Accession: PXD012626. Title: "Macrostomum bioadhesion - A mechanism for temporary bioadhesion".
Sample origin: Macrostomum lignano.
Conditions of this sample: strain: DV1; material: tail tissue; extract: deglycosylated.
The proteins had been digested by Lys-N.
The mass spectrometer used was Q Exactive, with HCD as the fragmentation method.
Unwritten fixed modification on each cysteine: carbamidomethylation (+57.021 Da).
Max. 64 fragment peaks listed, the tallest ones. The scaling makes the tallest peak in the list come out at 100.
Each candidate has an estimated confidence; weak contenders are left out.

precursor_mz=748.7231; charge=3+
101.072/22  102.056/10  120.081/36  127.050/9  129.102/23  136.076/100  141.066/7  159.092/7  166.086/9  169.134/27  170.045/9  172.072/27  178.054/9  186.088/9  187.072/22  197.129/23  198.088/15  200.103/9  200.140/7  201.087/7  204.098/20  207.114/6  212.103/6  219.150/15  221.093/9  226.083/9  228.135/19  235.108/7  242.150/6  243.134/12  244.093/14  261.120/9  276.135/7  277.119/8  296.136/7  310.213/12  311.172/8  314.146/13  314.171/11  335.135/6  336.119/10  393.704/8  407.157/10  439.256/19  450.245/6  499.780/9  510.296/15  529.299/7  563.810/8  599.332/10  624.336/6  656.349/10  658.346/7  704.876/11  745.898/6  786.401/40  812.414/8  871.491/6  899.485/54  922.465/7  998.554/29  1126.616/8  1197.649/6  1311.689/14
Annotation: 101.072 imm(Q), 102.056 imm(E), 136.076 imm(Y), 169.134 internal PV-CO, 172.072 internal GN, 186.088 y2-H2O, 187.072 y2-NH3, 197.129 internal PV, 200.103 internal QA, 200.140 internal VQ-CO, 201.087 internal EA, 204.098 y2, 207.114 internal AY-CO, 212.103 internal NP, 221.093 internal YG, 228.135 internal VQ, 235.108 internal AY, 242.150 internal QI, 243.134 internal LE, 244.093 y3-NH3, 261.120 y3, 310.213 internal PVL, 311.172 internal NPV, 314.146 internal QAN, 314.171 internal LEA, 335.135 internal YGN, 393.704 b7^2+, 407.157 y4-NH3, 439.256 internal PVLE, 450.245 b8^2+, 499.780 b9^2+, 510.296 internal PVLEA, 529.299 b5, 563.810 b10^2+, 599.332 b11^2+, 656.349 b12^2+, 658.346 b6, 704.876 b13^2+, 745.898 b14-NH3^2+, 786.401 b7, 871.491 a8, 899.485 b8, 998.554 b9, 1126.616 b10, 1197.649 b11, 1311.689 b12
Possible sequences: {"KGTLEEQIVQANPVLEAYGNA": "99%"}
Mods: none; Formula: C98H158N26O34; Precursor mass error: +1.8 ppm; Backbone bonds with an ion: 11 of 20; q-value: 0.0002